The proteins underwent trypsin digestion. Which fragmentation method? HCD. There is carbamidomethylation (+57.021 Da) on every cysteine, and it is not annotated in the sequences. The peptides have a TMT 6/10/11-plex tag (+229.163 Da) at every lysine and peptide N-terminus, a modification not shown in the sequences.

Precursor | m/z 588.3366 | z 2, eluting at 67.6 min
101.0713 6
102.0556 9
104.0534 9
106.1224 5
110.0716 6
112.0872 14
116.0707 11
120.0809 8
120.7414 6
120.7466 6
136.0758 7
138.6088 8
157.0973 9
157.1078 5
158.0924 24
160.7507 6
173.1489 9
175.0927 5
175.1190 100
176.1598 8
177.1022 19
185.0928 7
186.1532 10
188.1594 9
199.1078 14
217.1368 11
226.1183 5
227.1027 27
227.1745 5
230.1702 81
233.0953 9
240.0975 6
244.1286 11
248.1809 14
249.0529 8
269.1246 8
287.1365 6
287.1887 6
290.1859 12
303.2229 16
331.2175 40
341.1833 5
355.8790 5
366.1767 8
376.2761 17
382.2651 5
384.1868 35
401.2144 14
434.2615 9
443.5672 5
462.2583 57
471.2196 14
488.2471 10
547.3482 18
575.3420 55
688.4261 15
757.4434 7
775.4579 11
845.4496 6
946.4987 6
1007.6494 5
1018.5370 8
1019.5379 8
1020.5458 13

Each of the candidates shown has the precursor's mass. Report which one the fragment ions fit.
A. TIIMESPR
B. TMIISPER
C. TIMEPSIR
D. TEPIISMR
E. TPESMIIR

Selected: B, TMIISPER.

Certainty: 0.99
Peak identities:
102.0556: imm(E)
104.0534: imm(M)
112.0872: imm(R-17)
157.0973: int. SP-28
157.1078: y1-18
158.0924: y1-17
175.1190: y1
185.0928: int. SP
199.1078: int. PE-28
227.1027: int. PE
227.1745: int. II
230.1702: tag ion
287.1365: y2-17
303.2229: a1
331.2175: b1
384.1868: y3-17
401.2144: y3
434.2615: a2
462.2583: b2
471.2196: y4-17
488.2471: y4
547.3482: a3
575.3420: b3
688.4261: b4
757.4434: b5-18
775.4579: b5
845.4496: y7